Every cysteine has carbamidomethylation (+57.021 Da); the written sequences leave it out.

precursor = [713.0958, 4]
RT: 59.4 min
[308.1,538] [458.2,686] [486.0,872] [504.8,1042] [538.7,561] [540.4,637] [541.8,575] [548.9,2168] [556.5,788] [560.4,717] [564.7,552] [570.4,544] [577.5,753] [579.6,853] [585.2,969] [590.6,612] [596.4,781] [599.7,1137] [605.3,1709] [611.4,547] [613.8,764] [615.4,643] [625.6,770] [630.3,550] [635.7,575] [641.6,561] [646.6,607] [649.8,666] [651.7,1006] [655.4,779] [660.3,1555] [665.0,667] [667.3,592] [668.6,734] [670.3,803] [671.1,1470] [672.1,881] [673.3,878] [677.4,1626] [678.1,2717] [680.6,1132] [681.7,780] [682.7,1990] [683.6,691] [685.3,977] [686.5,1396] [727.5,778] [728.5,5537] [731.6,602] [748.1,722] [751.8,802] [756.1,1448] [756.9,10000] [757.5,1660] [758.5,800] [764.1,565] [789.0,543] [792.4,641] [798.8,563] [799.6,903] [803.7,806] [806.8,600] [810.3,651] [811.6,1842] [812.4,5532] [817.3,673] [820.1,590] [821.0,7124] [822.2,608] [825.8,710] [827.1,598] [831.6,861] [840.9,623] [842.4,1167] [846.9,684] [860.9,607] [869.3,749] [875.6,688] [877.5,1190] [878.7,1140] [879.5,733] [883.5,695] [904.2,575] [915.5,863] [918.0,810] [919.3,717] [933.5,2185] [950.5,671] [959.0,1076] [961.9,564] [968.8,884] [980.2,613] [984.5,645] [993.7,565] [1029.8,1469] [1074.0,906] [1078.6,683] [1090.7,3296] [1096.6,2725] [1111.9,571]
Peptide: QVFNTLTEYIQGPCTGNQQSLAHSR (confident, 99%)
Modifications: only the fixed ones; Precursor mass error: -0.8 ppm; Matched intensity: 31%; Backbone bonds with an ion: 7 of 24; Order taken from the database: Q1-L6, T7-E8, P13-Q19, S20-R25
Interpreted peaks:
ion	m/z
y6	670.3
y13(2+)	728.5
y13(3+)	486.0
y14(2+)	756.9
y15(2+)	821.0
y17(2+)	959.0
y19(2+)	1074.0
b8	933.5
b9	1096.6
b19(2+)	1090.7
b6-H2O	685.3
b8-H2O	915.5

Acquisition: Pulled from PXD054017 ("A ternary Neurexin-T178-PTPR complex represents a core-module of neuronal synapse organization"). Species listed for the study: Mus musculus and Rattus norvegicus. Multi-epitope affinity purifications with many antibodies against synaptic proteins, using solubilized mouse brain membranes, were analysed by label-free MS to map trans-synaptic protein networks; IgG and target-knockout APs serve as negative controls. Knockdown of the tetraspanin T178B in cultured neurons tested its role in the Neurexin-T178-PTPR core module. The sample: material: brain membrane fraction; treatment: affinity purification with anti-GBRG2; method: Orbitrap Elite, CID top10. Enzyme: trypsin. Fragments were measured at unit resolution, so match them within 0.5 m/z.